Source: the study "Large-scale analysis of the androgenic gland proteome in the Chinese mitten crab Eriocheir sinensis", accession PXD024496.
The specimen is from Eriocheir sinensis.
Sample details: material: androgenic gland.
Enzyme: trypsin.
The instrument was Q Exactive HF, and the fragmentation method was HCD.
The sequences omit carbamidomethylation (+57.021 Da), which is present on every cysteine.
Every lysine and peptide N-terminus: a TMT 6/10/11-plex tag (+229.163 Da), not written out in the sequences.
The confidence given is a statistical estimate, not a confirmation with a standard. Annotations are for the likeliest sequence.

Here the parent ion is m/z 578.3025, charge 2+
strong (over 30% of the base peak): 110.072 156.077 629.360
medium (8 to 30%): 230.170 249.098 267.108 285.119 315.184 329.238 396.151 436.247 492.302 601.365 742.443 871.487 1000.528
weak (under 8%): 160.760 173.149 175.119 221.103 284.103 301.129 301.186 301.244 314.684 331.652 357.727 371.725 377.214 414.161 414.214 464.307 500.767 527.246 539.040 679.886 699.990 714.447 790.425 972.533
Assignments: 156.08: y1 | 285.12: y2 | 414.16: y3 | 527.25: y4 | 329.24: b1 | 492.30: b2 | 629.36: b3 | 742.44: b4 | 371.73: b4^2+ | 871.49: b5 | 436.25: b5^2+ | 1000.53: b6 | 500.77: b6^2+ | 267.11: y2-H2O | 396.15: y3-H2O | 301.24: a1 | 464.31: a2 | 601.37: a3 | 714.45: a4 | 972.53: a6 | 301.13: int. YH | 414.21: int. YHI | 110.07: H immonium | 230.17: tag ion
Candidate peptides:
  VYHIEEH (confidence 0.99)
PTMs: only the fixed ones
Elemental formula: C50[13C]4H79N12[15N]O15
Monoisotopic mass: 1154.5923 Da
Share of listed intensity explained: 86%
Bond coverage: 6 of 6
Observed mass: 1154.590 Da